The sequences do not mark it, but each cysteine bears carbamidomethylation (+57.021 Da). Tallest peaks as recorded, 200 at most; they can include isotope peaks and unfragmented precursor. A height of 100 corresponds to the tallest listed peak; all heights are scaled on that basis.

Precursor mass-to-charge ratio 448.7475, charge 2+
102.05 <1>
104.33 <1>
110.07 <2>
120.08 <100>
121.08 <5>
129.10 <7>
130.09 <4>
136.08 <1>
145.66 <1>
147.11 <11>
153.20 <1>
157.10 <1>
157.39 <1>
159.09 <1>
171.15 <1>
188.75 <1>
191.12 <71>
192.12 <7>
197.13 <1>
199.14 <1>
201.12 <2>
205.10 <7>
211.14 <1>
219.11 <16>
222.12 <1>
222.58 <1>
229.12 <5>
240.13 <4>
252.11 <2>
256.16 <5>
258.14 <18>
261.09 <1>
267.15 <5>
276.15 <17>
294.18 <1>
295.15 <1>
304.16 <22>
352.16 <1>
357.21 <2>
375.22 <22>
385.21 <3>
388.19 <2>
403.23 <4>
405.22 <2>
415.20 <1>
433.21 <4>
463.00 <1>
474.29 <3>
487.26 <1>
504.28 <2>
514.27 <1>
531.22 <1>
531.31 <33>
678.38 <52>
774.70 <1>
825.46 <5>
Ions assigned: 147.11 = y1, 276.15 = y2, 375.22 = y3, 474.29 = y4, 531.31 = y5, 678.38 = y6, 825.46 = y7, 219.11 = b2, 129.10 = y1-H2O, 130.09 = y1-NH3, 258.14 = y2-H2O, 357.21 = y3-H2O, 191.12 = a2, 157.10 = int(GV), 171.15 = int(VV-CO), 199.14 = int(VV), 201.12 = int(VE-CO), 205.10 = int(FG), 229.12 = int(VE), 256.16 = int(GVV), 304.16 = int(FGV), 385.21 = int(GVVE), 403.23 = int(FGVV), 102.05 = immonium E, 120.08 = immonium F, 121.08 = immonium F M+1, 192.12 = a2 M+1
Shortlist:
1. AFFGVVEK, probability 0.99
Elemental formula: C44H65N9O11; Bonds covered: 7 of 7; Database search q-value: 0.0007; Residues whose order the peaks leave open: none

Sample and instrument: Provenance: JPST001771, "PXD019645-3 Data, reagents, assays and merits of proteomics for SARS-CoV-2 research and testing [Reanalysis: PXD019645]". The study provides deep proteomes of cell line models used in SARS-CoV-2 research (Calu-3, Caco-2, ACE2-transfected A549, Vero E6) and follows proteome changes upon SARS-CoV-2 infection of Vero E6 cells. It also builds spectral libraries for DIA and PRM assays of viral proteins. Recorded for this sample: material: cells. Proteins were subjected to digestion with trypsin. The measurements were made on Orbitrap Fusion Lumos.